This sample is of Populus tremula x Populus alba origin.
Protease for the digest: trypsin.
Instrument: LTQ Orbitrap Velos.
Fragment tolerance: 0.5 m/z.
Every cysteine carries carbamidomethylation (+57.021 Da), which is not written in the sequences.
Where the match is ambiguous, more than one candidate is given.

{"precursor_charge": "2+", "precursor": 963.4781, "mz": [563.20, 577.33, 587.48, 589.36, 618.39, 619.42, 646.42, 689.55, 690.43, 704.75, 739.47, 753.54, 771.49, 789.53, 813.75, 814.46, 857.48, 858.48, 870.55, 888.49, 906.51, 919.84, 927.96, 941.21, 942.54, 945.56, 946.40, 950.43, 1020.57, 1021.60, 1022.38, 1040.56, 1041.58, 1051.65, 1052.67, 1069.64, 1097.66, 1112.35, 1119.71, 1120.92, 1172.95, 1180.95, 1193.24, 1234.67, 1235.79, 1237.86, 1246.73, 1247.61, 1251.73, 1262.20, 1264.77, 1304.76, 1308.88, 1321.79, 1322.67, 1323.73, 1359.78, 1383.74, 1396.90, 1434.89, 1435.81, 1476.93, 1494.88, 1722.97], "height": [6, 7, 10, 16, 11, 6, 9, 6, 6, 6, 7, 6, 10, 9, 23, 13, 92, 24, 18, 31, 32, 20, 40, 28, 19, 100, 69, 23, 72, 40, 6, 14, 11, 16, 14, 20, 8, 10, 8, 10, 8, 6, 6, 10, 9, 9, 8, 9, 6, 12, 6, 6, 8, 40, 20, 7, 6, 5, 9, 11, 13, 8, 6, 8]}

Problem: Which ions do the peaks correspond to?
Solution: 577.33 is a6, 587.48 is b6-H2O, 618.39 is y6, 689.55 is y7, 789.53 is b8-H2O, 857.48 is y9, 858.48 is y9 M+1, 870.55 is y17++, 888.49 is b9-H2O, 906.51 is b9, 1020.57 is y10, 1021.60 is y10 M+1, 1051.65 is b10-H2O, 1052.67 is b10-H2O M+1, 1069.64 is b10, 1119.71 is y11, 1234.67 is y12, 1235.79 is y12 M+1, 1304.76 is y13-NH3, 1308.88 is b13, 1321.79 is y13, 1322.67 is y13 M+1, 1434.89 is y14, 1435.81 is y14 M+1, 1494.88 is b15, 1722.97 is b17

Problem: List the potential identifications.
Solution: {"SVTGFLSDVYPAAADEVGK": "very high"}

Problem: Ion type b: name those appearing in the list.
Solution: b9, b10, b13, b15 and b17.